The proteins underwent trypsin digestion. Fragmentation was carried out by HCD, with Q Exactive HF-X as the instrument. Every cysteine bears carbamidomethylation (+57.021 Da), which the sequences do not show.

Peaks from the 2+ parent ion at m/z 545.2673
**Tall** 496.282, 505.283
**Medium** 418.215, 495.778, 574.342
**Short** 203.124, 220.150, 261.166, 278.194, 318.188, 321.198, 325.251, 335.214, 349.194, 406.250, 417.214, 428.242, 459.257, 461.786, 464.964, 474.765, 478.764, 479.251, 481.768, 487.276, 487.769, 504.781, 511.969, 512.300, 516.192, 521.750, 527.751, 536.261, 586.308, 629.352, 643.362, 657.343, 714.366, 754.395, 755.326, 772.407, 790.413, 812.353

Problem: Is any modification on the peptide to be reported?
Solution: Yes: a heavy SILAC label on R2, phosphorylation on S4 and a heavy SILAC label on R10.

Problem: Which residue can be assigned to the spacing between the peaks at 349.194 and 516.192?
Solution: Measured gap 166.998 versus residue mass 166.998: a match to serine (S) with phosphorylation.

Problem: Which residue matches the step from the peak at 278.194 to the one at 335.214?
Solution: They sit 57.020 apart, and that matches glycine (G) (residue mass 57.021).

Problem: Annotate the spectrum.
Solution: y2 at 278.19 | y3 at 335.21 | y4 at 406.25 | y6 at 574.34 | b2 at 220.15 | b3 at 349.19 | b4 at 516.19 | b7 at 755.33 | y2-NH3 at 261.17 | y3-NH3 at 318.19 | y7-H3PO4 at 643.36 | y8-H3PO4 at 772.41 | b2-NH3 at 203.12 | b4-H3PO4 at 418.22 | b6-H3PO4 at 586.31 | b7-H3PO4 at 657.34 | b8-H3PO4 at 714.37 | a3 at 321.20 | parent-H3PO4++ at 496.28 | parent-H2O++ at 536.26

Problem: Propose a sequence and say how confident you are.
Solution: GR(+6.02)ES(+79.97)PAAGPR(+6.02), 99%

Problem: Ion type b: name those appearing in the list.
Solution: b2, b3, b4 and b7.

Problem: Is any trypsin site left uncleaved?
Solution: It has none.